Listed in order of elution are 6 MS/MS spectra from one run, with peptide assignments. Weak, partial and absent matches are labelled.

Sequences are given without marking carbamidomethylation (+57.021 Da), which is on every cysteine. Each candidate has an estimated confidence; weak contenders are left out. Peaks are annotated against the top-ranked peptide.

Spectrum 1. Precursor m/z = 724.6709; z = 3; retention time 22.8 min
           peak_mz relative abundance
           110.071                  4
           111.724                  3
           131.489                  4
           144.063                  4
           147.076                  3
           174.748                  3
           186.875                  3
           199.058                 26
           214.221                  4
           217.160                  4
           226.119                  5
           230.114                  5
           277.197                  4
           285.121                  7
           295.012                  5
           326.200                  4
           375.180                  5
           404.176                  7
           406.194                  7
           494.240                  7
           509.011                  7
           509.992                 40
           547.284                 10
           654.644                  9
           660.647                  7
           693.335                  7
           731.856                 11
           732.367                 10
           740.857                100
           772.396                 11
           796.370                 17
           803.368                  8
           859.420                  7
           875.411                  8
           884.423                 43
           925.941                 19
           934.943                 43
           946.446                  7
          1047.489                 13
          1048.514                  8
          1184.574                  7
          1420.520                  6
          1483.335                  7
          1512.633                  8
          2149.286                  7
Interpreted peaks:
ion	m/z
y(15)(2+)	740.857
y(18)(2+)	884.423
y(19)(2+)	934.943
y(19)-H2O(2+)	925.941
y(16)-H2O(2+)	796.370
y(10)	1047.489
y(7)	772.396
y(15)-H2O(2+)	731.856
y(5)	547.284
y(18)-H2O(2+)	875.411
y(11)	1184.574
y(8)	859.420
b(3)-H2O	285.121
b(4)	404.176
y(9)	946.446
int PQ	226.119
int QT	230.114
immonium H	110.071
a(2)	147.076
Top candidate: SSQTGTEPGAAHTSSPQPSTSR isolated at M+1
Chance of being right: 90%
Bond coverage: 9 of 21 | Residues whose order the peaks leave open: S1-Q3, G5-E7, P8-A11, P16-Q17, P18-R22

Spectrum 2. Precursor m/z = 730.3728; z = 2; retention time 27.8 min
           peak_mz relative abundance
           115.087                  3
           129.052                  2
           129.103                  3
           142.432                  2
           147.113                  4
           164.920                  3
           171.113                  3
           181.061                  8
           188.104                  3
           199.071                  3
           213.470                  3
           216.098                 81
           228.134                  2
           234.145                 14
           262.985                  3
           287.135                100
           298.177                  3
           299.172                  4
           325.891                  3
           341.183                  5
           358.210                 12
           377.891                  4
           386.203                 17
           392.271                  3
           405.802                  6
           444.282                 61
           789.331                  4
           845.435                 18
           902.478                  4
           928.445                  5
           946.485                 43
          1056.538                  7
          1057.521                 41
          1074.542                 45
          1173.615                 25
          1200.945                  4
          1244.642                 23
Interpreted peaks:
ion	m/z
b(3)	287.135
b(2)	216.098
y(4)	444.282
y(10)	1074.542
y(9)	946.485
y(10)-NH3	1057.521
y(11)	1173.615
y(12)	1244.642
y(8)	845.435
b(4)	386.203
y(2)	234.145
a(4)	358.210
y(10)-H2O	1056.538
y(1)	147.113
int QAV	299.172
int PLS	298.177
int AV	171.113
b(2)-NH3	199.071
y(1)-H2O	129.103
a(2)	188.104
int VQ	228.134
Top candidate: SQAVQTN[Deamidated]GTQPLSK
Chance of being right: 80%
Alternatives: SQAVQTNGTQ[Deamidated]PLSK, 15%
Localization is not certain.

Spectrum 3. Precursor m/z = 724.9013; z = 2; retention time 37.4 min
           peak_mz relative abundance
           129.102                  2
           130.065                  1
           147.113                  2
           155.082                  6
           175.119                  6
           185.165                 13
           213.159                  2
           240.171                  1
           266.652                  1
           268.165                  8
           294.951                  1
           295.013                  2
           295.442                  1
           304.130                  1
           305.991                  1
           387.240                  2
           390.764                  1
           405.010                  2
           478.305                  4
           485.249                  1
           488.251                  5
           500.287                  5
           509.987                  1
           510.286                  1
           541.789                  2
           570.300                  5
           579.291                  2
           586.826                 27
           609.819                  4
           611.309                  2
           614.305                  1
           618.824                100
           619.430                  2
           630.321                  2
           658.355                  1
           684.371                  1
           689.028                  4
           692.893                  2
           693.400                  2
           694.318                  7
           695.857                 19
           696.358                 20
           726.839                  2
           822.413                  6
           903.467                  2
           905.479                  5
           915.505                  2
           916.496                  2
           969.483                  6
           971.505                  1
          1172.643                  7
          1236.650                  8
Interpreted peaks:
ion	m/z
y(10)(2+)	618.824
y(10)-CH4SO(2+)	586.826
a(2)	185.165
y(10)	1236.650
int PGL	268.165
y(10)-CH4SO	1172.643
y(5)	694.318
y(6)	822.413
y(7)	969.483
y(1)	175.119
int PG	155.082
y(9)(2+)	570.300
y(7)-CH4SO	905.479
b(9)(2+)	500.287
y(10)-H2O(2+)	609.819
y(8)(2+)	541.789
b(2)	213.159
y(4)	579.291
y(5)-CH4SO	630.321
int PGLFKD	658.355
y(7)(2+)	485.249
Top candidate: LVPGLFKDEM[Oxidation]KR
Chance of being right: 99%
Bond coverage: 9 of 11 | Residues whose order the peaks leave open: L1-V2, M10-K11

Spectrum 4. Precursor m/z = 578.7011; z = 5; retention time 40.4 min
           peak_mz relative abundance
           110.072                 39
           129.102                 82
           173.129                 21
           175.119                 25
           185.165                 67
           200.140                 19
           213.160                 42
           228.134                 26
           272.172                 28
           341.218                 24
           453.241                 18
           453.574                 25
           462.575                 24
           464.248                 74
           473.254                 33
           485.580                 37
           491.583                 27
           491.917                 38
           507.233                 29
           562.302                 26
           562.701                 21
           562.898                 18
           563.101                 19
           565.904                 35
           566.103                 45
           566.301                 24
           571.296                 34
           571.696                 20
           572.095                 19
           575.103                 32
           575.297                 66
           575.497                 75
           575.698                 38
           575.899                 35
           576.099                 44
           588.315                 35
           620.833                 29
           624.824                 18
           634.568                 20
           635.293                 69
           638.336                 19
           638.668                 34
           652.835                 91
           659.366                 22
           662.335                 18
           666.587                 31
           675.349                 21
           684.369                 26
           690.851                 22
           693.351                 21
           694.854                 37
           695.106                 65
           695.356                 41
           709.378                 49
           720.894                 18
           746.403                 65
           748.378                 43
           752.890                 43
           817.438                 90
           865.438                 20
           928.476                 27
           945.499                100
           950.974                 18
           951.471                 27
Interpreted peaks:
ion	m/z
y(11)(2+)	652.835
parent-NH3(5+) M+1	575.497
y(5)	635.293
parent-NH3(5+)	575.297
y(12)(2+)	709.378
parent-CH4SO(5+) M+1	566.103
y(6)	748.378
y(13)(2+)	752.890
immonium H	110.072
parent-NH3(5+) M+2	575.698
b(13)(3+) M+1	491.917
parent-NH3(5+) M+3	575.899
y(10)(2+)	588.315
parent-CH4SO(5+)	565.904
y(5)-CH4SO	571.296
y(17)(3+) M+1	638.668
y(12)(3+)	473.254
parent-H2O(5+)	575.103
y(11)-CH4SO(2+)	620.833
y(4)	507.233
b(13)(3+)	491.583
b(17)(2+) M+1	951.471
b(2)	228.134
y(1)	175.119
parent-CH4SO(5+) M+2	566.301
b(12)(3+)	462.575
b(12)(2+)	693.351
y(17)(3+)	638.336
a(2)	200.140
b(11)(2+)	624.824
b(17)(2+)	950.974
y(13)-CH4SO(2+)	720.894
Top candidate: INKHNNQQALSHSIEEGLKIQAM[Oxidation]NR
Chance of being right: 99%
Bond coverage: 12 of 24 | Residues whose order the peaks leave open: I1-N2, K3-Q8, A9-S11, E16-G17, L18-K19, A22-N24

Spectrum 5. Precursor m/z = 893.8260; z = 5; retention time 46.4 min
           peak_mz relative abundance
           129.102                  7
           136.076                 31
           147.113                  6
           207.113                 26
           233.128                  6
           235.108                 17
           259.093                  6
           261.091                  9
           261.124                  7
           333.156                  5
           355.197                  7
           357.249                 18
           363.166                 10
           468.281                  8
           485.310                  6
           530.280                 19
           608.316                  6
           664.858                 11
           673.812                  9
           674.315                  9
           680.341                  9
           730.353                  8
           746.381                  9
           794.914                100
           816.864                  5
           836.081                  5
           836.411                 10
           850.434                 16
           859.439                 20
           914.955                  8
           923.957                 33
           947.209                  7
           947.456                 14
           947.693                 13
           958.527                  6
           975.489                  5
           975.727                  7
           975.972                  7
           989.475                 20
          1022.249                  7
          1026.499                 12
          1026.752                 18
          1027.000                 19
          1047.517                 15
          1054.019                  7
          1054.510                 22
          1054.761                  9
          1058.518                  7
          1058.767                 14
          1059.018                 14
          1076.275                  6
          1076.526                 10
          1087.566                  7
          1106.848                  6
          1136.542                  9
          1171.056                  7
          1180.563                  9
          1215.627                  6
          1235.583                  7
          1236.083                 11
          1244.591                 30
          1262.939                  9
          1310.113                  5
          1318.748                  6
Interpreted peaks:
ion	m/z
y(14)(2+)	794.914
y(16)(2+)	923.957
immonium Y	136.076
b(22)(2+)	1244.591
a(2)	207.113
y(15)(2+)	859.439
y(17)(2+)	989.475
y(14)(3+)	530.280
y(3)	357.249
b(2)	235.108
y(15)-H2O(2+)	850.434
b(22)-NH3(2+)	1236.083
y(12)(2+)	664.858
b(3)	363.166
b(6)	680.341
b(20)(2+)	1136.542
int EM	261.091
y(13)(2+)	746.381
y(16)-H2O(2+)	914.955
y(5)-NH3	468.281
int PY	261.124
int PEK	355.197
y(10)	1087.566
y(1)-H2O	129.102
b(21)-H2O(2+)	1171.056
b(22)-H2O(2+)	1235.583
int EE	259.093
y(11)(2+)	608.316
y(9)	958.527
int PY-CO	233.128
y(11)	1215.627
y(5)	485.310
y(29)(3+)	1106.848
y(1)	147.113
b(23)(2+)	1310.113
int QGF	333.156
Top candidate: YAQGFLPEKLPQQDHTTTTDSEMEEPYLQESKEEGAPLK
Chance of being right: 90%
Bond coverage: 17 of 38 | Residues whose order the peaks leave open: Y1-A2, G4-L6, P7-L10, P11-D20, S21-E22, S31-E34, G35-A36, P37-L38

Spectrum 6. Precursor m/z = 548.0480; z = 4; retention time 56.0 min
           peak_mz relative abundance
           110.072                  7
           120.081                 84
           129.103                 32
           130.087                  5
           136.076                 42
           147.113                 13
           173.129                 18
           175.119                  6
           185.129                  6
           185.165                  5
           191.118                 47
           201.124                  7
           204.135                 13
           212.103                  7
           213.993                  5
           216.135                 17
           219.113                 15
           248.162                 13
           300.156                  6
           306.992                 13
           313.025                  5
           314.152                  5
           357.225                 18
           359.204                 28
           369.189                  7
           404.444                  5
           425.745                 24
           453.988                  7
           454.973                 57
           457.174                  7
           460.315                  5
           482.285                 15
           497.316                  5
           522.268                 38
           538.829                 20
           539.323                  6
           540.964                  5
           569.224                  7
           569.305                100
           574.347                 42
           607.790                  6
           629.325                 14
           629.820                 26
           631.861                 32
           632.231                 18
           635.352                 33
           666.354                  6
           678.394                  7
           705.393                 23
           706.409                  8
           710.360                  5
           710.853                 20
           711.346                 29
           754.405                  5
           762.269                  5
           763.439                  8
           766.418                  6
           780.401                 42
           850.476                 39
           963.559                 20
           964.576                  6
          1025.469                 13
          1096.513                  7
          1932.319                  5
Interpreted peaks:
ion	m/z
b(5)	569.305
immonium F	120.081
immonium Y	136.076
y(10)(2+)	574.347
b(7)	780.401
y(7)	850.476
y(4)	522.268
y(5)	635.352
y(11)(2+)	631.861
y(3)	359.204
y(7)(2+)	425.745
y(12)(2+)	705.393
y(9)(2+)	538.829
y(8)	963.559
b(3)	357.225
a(2)	173.129
int SK	216.135
y(8)(2+)	482.285
b(9)-NH3	1025.469
y(6)	763.439
int RPD	369.189
b(10)-NH3	1096.513
b(2)	201.124
int PN	212.103
int DAL	300.156
int AL	185.129
y(1)	175.119
b(6)	666.354
y(14)(3+)	540.964
Top candidate: SLRPDPNFDALISKIYPSR
Chance of being right: 99%
Bond coverage: 15 of 18 | Residues whose order the peaks leave open: S1-L2, P4-D5, P17-S18

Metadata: The sample was obtained from Homo sapiens. The peptides result from digestion with trypsin. Precursor fragmentation: HCD.